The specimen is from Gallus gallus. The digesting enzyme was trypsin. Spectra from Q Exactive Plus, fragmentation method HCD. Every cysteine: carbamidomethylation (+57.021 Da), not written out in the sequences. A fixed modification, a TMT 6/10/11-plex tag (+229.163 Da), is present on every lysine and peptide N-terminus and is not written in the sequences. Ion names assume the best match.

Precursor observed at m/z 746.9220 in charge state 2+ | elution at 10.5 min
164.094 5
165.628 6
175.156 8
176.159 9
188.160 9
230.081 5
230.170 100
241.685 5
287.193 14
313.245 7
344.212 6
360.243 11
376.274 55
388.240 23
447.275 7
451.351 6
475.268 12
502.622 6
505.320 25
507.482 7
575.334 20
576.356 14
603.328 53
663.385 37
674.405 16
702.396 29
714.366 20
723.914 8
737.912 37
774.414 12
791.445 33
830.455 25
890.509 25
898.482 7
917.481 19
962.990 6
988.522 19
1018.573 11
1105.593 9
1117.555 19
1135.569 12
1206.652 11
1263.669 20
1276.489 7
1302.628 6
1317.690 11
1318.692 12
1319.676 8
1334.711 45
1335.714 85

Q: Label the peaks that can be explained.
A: 376.274: y1 | 505.320: y2 | 576.356: y3 | 663.385: y4 | 791.445: y5 | 890.509: y6 | 1018.573: y7 | 1105.593: y8 | 1206.652: y9 | 287.193: b1 | 388.240: b2 | 475.268: b3 | 603.328: b4 | 702.396: b5 | 830.455: b6 | 917.481: b7 | 988.522: b8 | 1117.555: b9 | 774.414: y5-NH3 | 360.243: a2 | 447.275: a3 | 575.334: a4 | 674.405: a5 | 737.912: parent-H2O(2+) | 230.170: tag ion

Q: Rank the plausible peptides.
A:
1) GTSQVQSAEK: 99%